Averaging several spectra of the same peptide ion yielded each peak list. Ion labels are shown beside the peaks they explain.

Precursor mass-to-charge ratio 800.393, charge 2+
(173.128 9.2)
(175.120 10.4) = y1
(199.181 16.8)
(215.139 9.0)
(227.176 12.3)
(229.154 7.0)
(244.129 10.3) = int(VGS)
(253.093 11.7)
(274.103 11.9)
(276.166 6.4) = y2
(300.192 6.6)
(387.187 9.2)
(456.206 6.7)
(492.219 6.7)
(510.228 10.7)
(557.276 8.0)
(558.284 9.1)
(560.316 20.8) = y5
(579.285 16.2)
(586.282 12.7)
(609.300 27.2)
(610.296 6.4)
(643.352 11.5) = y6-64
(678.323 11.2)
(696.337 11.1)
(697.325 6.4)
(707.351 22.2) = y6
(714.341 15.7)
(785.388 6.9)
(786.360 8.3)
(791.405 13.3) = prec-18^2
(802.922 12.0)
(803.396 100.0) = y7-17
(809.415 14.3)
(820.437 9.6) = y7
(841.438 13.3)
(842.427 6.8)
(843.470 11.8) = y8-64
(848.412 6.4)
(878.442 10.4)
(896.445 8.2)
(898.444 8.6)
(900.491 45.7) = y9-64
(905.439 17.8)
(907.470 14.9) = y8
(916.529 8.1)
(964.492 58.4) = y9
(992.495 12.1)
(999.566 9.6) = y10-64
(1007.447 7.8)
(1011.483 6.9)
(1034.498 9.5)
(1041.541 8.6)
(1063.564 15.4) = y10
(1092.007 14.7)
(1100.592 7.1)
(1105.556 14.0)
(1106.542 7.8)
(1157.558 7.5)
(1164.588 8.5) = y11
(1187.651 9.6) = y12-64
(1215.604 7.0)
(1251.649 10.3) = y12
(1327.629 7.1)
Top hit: SNFSTVGSLM(+15.99)GNLTR
How sure: high, 99%
Share of listed intensity explained: 45%

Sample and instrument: organism=Escherichia coli. The fragments were produced by HCD.